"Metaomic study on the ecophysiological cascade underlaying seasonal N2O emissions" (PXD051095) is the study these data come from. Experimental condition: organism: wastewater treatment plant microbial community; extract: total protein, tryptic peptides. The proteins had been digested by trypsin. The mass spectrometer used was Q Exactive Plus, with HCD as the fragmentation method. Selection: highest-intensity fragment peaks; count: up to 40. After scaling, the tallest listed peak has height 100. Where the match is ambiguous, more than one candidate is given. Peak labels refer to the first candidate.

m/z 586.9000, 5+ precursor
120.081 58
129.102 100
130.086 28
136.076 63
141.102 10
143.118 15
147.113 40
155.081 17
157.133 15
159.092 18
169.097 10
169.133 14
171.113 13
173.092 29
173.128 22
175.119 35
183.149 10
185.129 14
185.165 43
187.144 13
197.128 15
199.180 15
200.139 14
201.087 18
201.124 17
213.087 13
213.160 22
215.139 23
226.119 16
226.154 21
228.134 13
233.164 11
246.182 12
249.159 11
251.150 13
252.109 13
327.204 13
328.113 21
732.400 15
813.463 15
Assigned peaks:
- imm(F), 120.081
- y1-18, 129.102
- y1-17, 130.086
- y1, 147.113
- a2, 173.092
- y3^2, 173.128
- b2, 201.087
- y2, 246.182
- internal DPD, 328.113
- y7, 813.463
Best candidate: AENKDADPDDPKSTLGVLHNPHSFVVK (prob. 60%)
Precursor neutral mass: 2929.464 Da